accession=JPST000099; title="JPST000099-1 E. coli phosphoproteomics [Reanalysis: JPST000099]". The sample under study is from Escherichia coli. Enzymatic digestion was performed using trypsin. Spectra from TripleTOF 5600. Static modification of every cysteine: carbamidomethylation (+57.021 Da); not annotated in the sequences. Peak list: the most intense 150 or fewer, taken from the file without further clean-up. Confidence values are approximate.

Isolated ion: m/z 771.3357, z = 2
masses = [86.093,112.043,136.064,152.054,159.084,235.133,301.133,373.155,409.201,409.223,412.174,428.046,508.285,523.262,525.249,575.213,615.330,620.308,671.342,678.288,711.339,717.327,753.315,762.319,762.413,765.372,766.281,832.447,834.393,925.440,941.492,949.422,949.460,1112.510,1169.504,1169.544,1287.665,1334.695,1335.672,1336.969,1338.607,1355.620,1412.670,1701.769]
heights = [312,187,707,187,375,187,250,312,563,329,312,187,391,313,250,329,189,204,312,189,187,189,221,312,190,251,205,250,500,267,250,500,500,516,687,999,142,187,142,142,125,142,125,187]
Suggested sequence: EGWGYDYYVFDK
Confidence in the match: 0.99
Other contenders: none in contention
Modified residues: none | Chemical formula: C75H92N14O22 | Theoretical neutral mass: 1540.6511 Da | Cleavages seen: 8 of 11 | From protein: Ecotin (eco, Q8XE46) | Residues: 85-96 | Specificity: one end was not made by the enzyme
Matched peaks:
- b3, 373.16
- y3, 409.20
- y4, 508.29
- b5-H2O, 575.21
- y5, 671.34
- y10++, 678.29
- precursor-H2O++, 762.32
- y6, 834.39
- y7, 949.42
- y8, 1112.51
- y9, 1169.50
- y10, 1355.62